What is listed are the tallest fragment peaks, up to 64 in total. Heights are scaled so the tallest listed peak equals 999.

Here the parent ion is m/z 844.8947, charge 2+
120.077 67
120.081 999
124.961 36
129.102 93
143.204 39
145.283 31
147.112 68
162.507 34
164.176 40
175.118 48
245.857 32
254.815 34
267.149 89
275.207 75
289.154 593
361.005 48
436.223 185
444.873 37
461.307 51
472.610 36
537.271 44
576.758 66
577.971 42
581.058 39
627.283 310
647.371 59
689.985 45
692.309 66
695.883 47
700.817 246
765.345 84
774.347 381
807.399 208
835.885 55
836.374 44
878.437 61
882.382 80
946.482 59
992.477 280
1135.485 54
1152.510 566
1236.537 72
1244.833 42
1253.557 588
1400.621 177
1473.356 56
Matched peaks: 147.112 is y1 +K; 275.207 is y2 +K; 461.307 is y4 +SV; 647.371 is y6 +GE; 807.399 is y7 +C[Carbamidomethyl]; 878.437 is y8 +A; 992.477 is y9 +N; 1152.510 is y10 +C[Carbamidomethyl]; 576.758 is y10²⁺; 1253.557 is y11 +T; 627.283 is y11²⁺; 1400.621 is y12 +F; 700.817 is y12²⁺; 774.347 is y13²⁺ +F; 289.154 is b2 +[Acetyl]-VF; 436.223 is b3 +F; 537.271 is b4 +T; 882.382 is b7 +C[Carbamidomethyl]NA; 129.102 is y1-H2O; 1135.485 is y10-NH3; 1236.537 is y11-NH3; 692.309 is y12-NH3²⁺; 765.345 is y13-H2O²⁺; 835.885 is p-H2O²⁺; 836.374 is p-NH3²⁺; 120.081 is immonium F
ID: [Acetyl]-VFFTC[Carbamidomethyl]NAC[Carbamidomethyl]GESVKK
Conf.: 0.99
Modifications: acetylation on the N-terminus, carbamidomethylation on C5 and carbamidomethylation on C8
Calculated mass: 1687.7698 Da
Explained intensity: 86%
Order not shown by the fragments: G9-E10, S11-V12

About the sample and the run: Sample species: Homo sapiens. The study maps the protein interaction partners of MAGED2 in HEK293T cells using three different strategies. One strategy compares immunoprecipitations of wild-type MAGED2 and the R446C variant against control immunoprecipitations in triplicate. Recorded for this sample: strain: HEK293T; material: cells. The protease used was trypsin. Peptide fragmentation: HCD.